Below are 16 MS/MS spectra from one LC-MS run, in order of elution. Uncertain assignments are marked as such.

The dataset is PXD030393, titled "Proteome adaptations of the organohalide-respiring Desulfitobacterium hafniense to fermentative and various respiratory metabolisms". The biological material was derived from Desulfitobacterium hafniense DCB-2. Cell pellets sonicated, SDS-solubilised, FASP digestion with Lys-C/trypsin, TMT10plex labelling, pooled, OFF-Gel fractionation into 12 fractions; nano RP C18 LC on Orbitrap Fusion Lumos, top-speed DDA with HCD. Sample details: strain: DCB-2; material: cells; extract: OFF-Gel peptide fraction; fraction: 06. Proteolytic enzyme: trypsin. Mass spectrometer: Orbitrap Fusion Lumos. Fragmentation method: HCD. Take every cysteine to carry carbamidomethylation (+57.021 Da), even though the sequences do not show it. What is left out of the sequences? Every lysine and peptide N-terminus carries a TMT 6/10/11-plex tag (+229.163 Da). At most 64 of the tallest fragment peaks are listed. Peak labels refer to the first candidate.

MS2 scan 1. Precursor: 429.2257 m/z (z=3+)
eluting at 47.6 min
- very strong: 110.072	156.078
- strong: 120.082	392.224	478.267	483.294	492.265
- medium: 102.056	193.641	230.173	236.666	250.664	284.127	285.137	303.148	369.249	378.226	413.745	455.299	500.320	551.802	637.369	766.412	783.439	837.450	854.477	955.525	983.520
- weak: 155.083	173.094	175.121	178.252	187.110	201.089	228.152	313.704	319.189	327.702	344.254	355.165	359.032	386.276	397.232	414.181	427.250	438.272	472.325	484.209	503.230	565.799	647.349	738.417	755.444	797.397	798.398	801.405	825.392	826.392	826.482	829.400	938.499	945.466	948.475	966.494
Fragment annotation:
ion	m/z
imm(E)	102.056
imm(H)	110.072
imm(F)	120.082
internal PG	155.083
y1	156.078
internal EA-28	173.094
b1^2+	193.641
internal EA	201.089
whole tag	230.173
b2^2+	250.664
internal PGE	284.127
y2-18	285.137
y2	303.148
b4-17^2+	319.189
b4^2+	327.702
internal PGEA	355.165
b1	386.276
b5^2+	392.224
y3-18	414.181
a2	472.325
b2-17	483.294
internal PGEAE	484.209
b7^2+	492.265
b2	500.320
y4	503.230
b8^2+	565.799
b4-17	637.369
a5	755.444
b5-17	766.412
b5	783.439
a6	826.482
b6-17	837.450
b6	854.477
a7	955.525
b7-17	966.494
b7	983.520
Putative peptide: RNPGEAEFH (prob. 0.99)
Calculated mass: 1284.6414 Da
Intensity explained: 74%
Species: Desulfitobacterium hafniense
Specificity: one end was not made by the enzyme
Residues the ladder does not order: P3-G4

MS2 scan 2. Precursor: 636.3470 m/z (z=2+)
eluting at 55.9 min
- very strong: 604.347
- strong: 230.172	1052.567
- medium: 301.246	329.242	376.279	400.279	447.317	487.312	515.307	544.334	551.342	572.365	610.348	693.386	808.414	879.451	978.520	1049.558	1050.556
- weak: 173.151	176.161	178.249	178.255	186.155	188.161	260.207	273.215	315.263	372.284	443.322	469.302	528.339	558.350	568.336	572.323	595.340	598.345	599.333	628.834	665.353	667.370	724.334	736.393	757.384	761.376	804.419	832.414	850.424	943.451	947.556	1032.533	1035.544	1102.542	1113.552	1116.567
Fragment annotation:
ion	m/z
whole tag	230.172
a1	301.246
b1	329.242
a2	372.284
y1	376.279
b2	400.279
y2	447.317
a3	487.312
b3	515.307
b4-64	598.345
prec-64^2+	604.347
y3	610.348
y4-64	693.386
y4	757.384
b5-64	761.376
y5-64	808.414
b6-64	832.414
y6-64	879.451
y6	943.451
Putative peptide: VADM[+15.9949]M[+31.9898]AK (prob. 0.90)
Calculated mass: 1270.6667 Da
Intensity explained: 67%
Species: Desulfitobacterium hafniense
Residues the ladder does not order: none

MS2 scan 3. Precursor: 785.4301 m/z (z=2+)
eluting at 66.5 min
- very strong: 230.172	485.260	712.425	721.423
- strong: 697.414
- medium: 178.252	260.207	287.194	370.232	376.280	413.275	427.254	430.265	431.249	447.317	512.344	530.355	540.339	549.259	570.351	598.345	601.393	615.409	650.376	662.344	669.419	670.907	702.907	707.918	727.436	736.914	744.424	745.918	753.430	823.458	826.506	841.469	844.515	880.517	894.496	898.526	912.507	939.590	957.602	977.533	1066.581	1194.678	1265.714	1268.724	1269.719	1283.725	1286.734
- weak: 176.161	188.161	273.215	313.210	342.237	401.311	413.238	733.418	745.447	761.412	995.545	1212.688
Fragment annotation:
ion	m/z
whole tag	230.172
b1	287.194
b2-64	370.232
y1	376.280
y2	447.317
b3-64	485.260
b3	549.259
b4-64	598.345
b4	662.344
b5-64	697.414
a5	733.418
prec-64^2+	753.430
b5	761.412
Putative peptide: GM[+15.9949]DLVQAM[+31.9898]AK (prob. 0.40)

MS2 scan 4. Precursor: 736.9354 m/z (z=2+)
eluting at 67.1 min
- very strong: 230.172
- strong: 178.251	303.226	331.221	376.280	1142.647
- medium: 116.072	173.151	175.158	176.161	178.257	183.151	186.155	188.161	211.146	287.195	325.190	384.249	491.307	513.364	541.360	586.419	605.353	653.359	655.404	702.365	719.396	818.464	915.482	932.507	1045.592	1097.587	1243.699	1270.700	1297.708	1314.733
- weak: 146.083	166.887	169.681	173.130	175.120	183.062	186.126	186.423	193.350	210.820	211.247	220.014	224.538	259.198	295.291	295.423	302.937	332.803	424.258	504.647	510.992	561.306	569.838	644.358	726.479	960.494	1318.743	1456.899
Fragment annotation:
ion	m/z
internal PI-28	183.151
internal PI	211.146
whole tag	230.172
a1	303.226
internal PIN	325.190
b1	331.221
y1	376.280
internal PINV	424.258
y2	491.307
a3	513.364
b3	541.360
y3	605.353
b4	655.404
y4-17	702.365
y4	719.396
y5	818.464
y6-17	915.482
y6	932.507
y7	1045.592
b8	1097.587
y8	1142.647
Putative peptide: TPINVNNDK (prob. 0.99)
Calculated mass: 1471.8400 Da
Intensity explained: 62%
Species: Desulfitobacterium hafniense
Specificity: one end was not made by the enzyme
Residues the ladder does not order: none

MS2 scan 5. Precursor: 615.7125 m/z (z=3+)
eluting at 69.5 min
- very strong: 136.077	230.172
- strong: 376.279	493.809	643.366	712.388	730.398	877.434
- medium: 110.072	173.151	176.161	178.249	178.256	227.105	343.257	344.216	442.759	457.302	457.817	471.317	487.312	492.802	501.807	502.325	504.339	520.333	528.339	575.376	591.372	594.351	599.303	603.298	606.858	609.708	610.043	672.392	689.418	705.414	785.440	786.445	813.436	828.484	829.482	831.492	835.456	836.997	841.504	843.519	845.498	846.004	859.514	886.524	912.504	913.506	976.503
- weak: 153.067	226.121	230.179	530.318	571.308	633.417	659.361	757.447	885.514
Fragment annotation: none
Putative peptide: no reliable match

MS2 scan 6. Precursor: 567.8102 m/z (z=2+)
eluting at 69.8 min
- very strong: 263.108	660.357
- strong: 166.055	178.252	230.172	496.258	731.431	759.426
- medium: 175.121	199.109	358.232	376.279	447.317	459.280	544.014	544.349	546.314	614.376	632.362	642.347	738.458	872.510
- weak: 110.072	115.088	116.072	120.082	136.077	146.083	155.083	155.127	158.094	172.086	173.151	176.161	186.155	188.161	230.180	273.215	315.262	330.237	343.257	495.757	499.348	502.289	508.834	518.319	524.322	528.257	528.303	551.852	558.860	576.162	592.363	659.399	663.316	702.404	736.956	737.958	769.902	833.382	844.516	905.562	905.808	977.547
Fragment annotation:
ion	m/z
y1	166.055
y2-64	199.109
whole tag	230.172
y2	263.108
a1	330.237
b1	358.232
b2	459.280
a3	518.319
b3-18	528.303
b3	546.314
a4	632.362
b4-18	642.347
b4	660.357
a5	731.431
b5	759.426
a6	844.516
b6	872.510
Putative peptide: QTSNVIPM[+15.9949] (prob. 0.98)
Calculated mass: 1133.5954 Da
Intensity explained: 66%
Species: Desulfitobacterium hafniense
Specificity: one end was not made by the enzyme
Residues the ladder does not order: none

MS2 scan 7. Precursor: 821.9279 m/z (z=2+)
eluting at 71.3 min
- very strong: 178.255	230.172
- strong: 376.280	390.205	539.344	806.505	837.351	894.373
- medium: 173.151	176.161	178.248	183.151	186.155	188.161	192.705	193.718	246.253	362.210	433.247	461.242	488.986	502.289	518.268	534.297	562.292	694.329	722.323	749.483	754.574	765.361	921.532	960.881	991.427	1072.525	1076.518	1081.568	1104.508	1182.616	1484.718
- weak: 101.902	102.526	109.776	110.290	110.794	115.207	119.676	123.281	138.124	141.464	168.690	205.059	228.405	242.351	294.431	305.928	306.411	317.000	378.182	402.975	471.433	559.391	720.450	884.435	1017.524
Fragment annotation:
ion	m/z
whole tag	230.172
a1	362.210
y1	376.280
b1	390.205
a2	433.247
b2	461.242
a3	534.297
y2	539.344
b3	562.292
a4	694.329
b4	722.323
y4	749.483
y5	806.505
b5	837.351
b6	894.373
y6	921.532
b7	991.427
a8	1076.518
y7	1081.568
b8	1104.508
y8	1182.616
Putative peptide: CATCDGPLYK (prob. 0.99)
Calculated mass: 1641.8260 Da
Intensity explained: 64%
Species: Desulfitobacterium hafniense
Specificity: one end was not made by the enzyme
Residues the ladder does not order: none

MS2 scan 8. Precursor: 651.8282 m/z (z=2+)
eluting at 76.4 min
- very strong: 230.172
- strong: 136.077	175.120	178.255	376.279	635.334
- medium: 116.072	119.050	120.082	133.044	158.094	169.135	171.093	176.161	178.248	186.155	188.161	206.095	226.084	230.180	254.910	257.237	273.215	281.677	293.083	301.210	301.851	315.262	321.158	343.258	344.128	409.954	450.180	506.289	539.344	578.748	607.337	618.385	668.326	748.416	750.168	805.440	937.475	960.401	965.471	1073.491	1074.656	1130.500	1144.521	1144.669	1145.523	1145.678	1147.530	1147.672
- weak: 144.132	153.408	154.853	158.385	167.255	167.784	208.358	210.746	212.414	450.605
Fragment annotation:
ion	m/z
imm(C(cam))	133.044
imm(Y)	136.077
y1-17	158.094
y1	175.120
whole tag	230.172
a1	315.262
y2-17	321.158
b1	343.258
b2	506.289
a3	607.337
b3	635.334
y5	668.326
b4	748.416
b5	805.440
a6	937.475
y7	960.401
b6	965.471
Putative peptide: LM[+31.9898]EIGCYR (prob. 0.90)
Calculated mass: 1301.6311 Da
Intensity explained: 41%
Species: Desulfitobacterium hafniense
Residues the ladder does not order: none

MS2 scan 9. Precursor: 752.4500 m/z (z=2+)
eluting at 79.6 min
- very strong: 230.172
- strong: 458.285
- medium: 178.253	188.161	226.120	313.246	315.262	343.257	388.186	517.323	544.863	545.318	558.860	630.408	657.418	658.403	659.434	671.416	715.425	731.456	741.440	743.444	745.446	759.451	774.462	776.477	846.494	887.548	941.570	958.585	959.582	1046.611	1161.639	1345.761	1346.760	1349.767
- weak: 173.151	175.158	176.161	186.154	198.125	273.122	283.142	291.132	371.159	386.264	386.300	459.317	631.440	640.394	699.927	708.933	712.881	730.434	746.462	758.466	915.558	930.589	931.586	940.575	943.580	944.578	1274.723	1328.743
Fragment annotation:
ion	m/z
internal PQ-28	198.125
internal PQ	226.120
whole tag	230.172
y3-18	273.122
internal PQG	283.142
y3	291.132
a1	315.262
b1	343.257
y4-17	371.159
y4	388.186
b2	458.285
internal TK	459.317
a3	517.323
b3	545.318
b6^2+	558.860
a4	630.408
b4-18	640.394
b4	658.403
internal SLTK	659.434
b8^2+	671.416
b9^2+	699.927
a5	731.456
b5-18	741.440
prec-18^2+	743.444
y5	745.446
b5	759.451
y6	846.494
y7-18	941.570
y7	959.582
y8	1046.611
y9	1161.639
Putative peptide: LDSLTKPQGS (prob. 0.99)
Calculated mass: 1502.8710 Da
Intensity explained: 68%
Species: Desulfitobacterium hafniense
Specificity: one end was not made by the enzyme
Residues the ladder does not order: none

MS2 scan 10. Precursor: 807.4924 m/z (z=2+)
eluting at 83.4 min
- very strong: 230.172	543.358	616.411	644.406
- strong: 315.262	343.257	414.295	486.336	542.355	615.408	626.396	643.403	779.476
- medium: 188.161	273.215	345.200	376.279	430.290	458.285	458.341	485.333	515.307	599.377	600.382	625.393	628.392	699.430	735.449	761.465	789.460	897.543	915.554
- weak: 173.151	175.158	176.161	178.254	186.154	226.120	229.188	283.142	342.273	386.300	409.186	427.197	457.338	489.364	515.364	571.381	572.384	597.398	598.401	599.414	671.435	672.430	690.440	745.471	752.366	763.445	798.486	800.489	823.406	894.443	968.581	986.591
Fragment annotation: none
Putative peptide: unknown

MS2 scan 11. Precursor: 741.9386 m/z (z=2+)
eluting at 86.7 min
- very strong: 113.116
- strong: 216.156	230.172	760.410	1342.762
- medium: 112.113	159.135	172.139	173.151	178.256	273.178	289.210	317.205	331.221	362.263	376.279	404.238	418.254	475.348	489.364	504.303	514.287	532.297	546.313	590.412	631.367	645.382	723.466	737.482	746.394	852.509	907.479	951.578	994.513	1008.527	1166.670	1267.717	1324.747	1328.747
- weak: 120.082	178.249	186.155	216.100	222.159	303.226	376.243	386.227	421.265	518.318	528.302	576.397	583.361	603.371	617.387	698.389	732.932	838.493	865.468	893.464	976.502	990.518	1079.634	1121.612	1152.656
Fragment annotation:
ion	m/z
imm(F)	120.082
whole tag	230.172
a1	303.226
b1	331.221
y1	376.279
b2	418.254
y2	489.364
a3	518.318
b3-18	528.302
b3	546.313
y3	576.397
a4	617.387
b4	645.382
y4	723.466
prec-18^2+	732.932
b5	760.410
y5	838.493
b6	907.479
b7-18	976.502
b7	994.513
y8	1152.656
Putative peptide: TSQVDFSLK (prob. 0.75)

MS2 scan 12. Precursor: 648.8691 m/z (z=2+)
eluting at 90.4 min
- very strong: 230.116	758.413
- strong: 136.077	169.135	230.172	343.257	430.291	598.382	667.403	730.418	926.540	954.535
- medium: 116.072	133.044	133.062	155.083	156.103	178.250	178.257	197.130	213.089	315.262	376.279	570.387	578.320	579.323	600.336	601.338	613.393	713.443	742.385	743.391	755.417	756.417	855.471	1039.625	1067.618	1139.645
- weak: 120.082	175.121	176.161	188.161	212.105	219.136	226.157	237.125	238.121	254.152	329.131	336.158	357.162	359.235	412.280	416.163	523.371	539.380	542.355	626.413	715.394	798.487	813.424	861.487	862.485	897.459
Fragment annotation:
ion	m/z
imm(C(cam))	133.044
y1	133.062
internal PV-28	169.135
internal PV	197.130
y2-18	212.105
y2-17	213.089
y2	230.116
whole tag	230.172
a1	315.262
internal PAC	329.131
b1	343.257
internal CPV	357.162
b2-18	412.280
internal SPAC	416.163
b2	430.291
a4	570.387
b4	598.382
a5	730.418
b5	758.413
b6	855.471
a7	926.540
b7	954.535
a8	1039.625
b8	1067.618
Putative peptide: ISPACPVIPN (prob. 0.99)
Calculated mass: 1295.7110 Da
Intensity explained: 67%
Species: Desulfitobacterium hafniense
Specificity: one end was not made by the enzyme
Residues the ladder does not order: P3-A4

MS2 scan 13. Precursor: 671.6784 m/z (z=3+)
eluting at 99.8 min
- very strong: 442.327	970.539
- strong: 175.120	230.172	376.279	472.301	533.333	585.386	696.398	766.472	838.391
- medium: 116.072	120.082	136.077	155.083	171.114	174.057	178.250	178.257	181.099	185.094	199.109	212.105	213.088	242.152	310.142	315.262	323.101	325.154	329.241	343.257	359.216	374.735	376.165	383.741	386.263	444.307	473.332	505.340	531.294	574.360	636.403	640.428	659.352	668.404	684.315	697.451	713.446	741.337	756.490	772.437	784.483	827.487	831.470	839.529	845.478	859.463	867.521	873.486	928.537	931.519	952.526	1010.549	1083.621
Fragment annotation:
ion	m/z
imm(F)	120.082
y1	175.120
internal PGG	212.105
whole tag	230.172
b1	359.216
y2-17	376.165
a2	444.307
b2	472.301
b3	585.386
y5	684.315
b4	713.446
y6	741.337
b5	827.487
y7	838.391
b7-18	1010.549
Putative peptide: ELIQNNSFPGGFSW[+31.9898]R (prob. 0.90)
Calculated mass: 2011.9955 Da
Intensity explained: 30%
Species: Desulfitobacterium hafniense
Residues the ladder does not order: N6-F8, G11-W14

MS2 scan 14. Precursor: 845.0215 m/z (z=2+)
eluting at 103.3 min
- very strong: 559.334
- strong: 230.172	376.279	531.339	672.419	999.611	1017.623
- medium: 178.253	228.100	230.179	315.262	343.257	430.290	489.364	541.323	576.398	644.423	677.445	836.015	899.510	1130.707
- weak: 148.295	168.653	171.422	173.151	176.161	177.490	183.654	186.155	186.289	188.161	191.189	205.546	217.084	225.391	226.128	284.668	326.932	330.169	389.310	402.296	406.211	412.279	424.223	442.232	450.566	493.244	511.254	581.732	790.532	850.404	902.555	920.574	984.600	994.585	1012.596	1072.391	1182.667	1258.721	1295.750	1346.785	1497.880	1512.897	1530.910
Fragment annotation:
ion	m/z
internal SE	217.084
internal P[+15.9949]N	228.100
whole tag	230.172
a1	315.262
internal SEI	330.169
b1	343.257
y1	376.279
a2	402.296
b2-18	412.279
b2	430.290
internal P[+15.9949]NIT	442.232
y2	489.364
a3	531.339
b3-18	541.323
b3	559.334
y3	576.398
a4	644.423
b4	672.419
y4	677.445
y5	790.532
prec-18^2+	836.015
b6	899.510
a7	984.600
b7-18	994.585
y7-18	999.611
b7	1012.596
y7	1017.623
y8	1130.707
b9-18	1182.667
b10-18	1295.750
y10	1346.785
Putative peptide: LSEIP[+15.9949]NITSIK (prob. 0.60)

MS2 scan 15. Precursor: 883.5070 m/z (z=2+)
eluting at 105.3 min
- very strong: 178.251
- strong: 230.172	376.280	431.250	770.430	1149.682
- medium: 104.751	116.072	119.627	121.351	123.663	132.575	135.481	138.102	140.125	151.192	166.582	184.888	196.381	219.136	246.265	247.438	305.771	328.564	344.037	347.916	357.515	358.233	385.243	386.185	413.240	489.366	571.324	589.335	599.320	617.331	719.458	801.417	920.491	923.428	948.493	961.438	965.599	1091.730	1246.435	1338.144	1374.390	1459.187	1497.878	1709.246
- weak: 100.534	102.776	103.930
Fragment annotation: none
Putative peptide: none found

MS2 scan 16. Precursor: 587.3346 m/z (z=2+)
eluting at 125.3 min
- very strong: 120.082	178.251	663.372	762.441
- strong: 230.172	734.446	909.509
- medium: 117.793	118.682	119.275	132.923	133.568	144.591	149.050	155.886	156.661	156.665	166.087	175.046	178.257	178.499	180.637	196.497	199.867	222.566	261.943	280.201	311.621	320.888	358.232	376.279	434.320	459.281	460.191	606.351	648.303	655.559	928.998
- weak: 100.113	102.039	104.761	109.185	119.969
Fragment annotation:
ion	m/z
imm(F)	120.082
y1	166.087
whole tag	230.172
b1	358.232
b2	459.281
b3	606.351
b4	663.372
a5	734.446
b5	762.441
b6	909.509
Putative peptide: QTFGVFVF (prob. 0.99)
Calculated mass: 1172.6433 Da
Intensity explained: 58%
Species: Desulfitobacterium hafniense
Specificity: one end was not made by the enzyme
Residues the ladder does not order: none